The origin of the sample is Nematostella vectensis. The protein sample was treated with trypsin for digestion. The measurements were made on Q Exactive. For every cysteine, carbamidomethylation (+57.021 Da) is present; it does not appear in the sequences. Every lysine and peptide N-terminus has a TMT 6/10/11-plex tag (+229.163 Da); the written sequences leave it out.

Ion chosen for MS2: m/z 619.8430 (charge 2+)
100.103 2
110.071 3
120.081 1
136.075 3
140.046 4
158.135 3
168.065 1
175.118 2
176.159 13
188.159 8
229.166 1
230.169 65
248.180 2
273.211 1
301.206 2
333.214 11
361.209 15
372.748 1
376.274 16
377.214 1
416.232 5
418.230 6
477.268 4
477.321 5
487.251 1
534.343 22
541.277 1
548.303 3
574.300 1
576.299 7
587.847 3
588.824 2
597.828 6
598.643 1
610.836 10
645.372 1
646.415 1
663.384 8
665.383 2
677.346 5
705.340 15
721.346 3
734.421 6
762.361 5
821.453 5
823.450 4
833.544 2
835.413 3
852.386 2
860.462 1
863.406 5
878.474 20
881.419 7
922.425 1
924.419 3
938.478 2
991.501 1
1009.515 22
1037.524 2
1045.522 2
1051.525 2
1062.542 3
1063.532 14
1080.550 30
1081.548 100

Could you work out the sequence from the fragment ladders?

A neutral mass of 1237.671 Da follows from the precursor at m/z 619.8430 with charge 2+.

Starting from water plus a proton (19.018), the y series reads from the C-terminus:
y1 376.274: +357.256 = K(+229.16)
y2 477.321: +101.047 = T
y3 534.343: +57.022 = G
y4 663.384: +129.041 = E
y5 734.421: +71.037 = A
y6 821.453: +87.032 = S
y7 878.474: +57.021 = G
Final y -> MH+: 360.20 = M with the terminal +229.16

Beginning at a proton (1.007), read the b ions from the N-terminus:
b1 361.209: +360.202 = M with the terminal +229.16
b2 418.230: +57.021 = G
b4 576.299: +158.069 = maybe A + S, or G + T; order not shown
b5 705.340: +129.041 = E
b6 762.361: +57.021 = G
b7 863.406: +101.045 = T
(MH+ - H2O) less the final b ion: 357.26 = K(+229.16)

Matched peptide: MGSAEGTK. Calculated mass: 1237.674 Da.

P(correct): 99%
Identified fragments:
230.169,tag ion
333.214,a1
361.209,b1
376.274,y1
418.230,b2
477.268,a3
477.321,y2
487.251,b3-H2O
534.343,y3
548.303,a4
576.299,b4
610.836,precursor-H2O++
645.372,y4-H2O
663.384,y4
677.346,a5
705.340,b5
734.421,y5
762.361,b6
821.453,y6
835.413,a7
860.462,y7-H2O
863.406,b7
878.474,y7